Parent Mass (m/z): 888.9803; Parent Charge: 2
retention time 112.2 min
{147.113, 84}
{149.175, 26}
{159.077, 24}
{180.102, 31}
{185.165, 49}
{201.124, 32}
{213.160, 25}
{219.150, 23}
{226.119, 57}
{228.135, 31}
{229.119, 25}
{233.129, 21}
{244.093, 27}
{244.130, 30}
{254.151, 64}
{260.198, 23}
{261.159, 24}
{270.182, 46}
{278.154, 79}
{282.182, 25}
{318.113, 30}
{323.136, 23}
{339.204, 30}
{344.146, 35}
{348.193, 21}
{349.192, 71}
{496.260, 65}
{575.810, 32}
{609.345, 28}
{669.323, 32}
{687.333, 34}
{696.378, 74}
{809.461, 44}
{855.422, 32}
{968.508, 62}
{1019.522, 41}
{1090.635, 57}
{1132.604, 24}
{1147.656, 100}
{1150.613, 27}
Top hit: GTLDDKGPAIISLFAMK [0.99]
Formula: C80H133N19O24S
Monoisotopic mass: 1775.9492 Da
Precursor mass error: -1.7 ppm
Explained intensity: 74%
Bonds covered: 11 of 16
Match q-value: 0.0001
Protein match: Putative dipeptidase (pepD2, D5RFX7)
Fragment matches: {"147.113": "y1", "159.077": "b2", "201.124": "IS internal", "226.119": "GPA internal", "229.119": "LD internal", "244.130": "DK internal", "254.151": "b3-H2O", "261.159": "LF internal", "278.154": "y2", "282.182": "PAI internal", "339.204": "GPAI internal", "344.146": "LDD internal", "348.193": "SLF internal", "349.192": "y3", "496.260": "y4", "575.810": "b12-H2O++", "609.345": "y5", "669.323": "b7-H2O", "687.333": "b7", "696.378": "y6", "809.461": "y7", "855.422": "b9", "968.508": "b10", "1090.635": "y10", "1147.656": "y11", "1150.613": "b12-H2O"}

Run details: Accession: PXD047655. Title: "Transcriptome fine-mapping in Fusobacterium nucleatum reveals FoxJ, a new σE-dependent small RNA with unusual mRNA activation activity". The sample was taken from Fusobacterium nucleatum subsp. nucleatum ATCC 23726. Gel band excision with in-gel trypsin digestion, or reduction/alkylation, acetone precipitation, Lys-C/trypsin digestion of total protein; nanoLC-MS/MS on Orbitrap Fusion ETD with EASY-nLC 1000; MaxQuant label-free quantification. The sample: strain: ATCC 23726; material: cells; genome: NZ_CP028109.1. The proteins underwent trypsin digestion. Mass spectrometer Orbitrap Fusion, fragmentation HCD.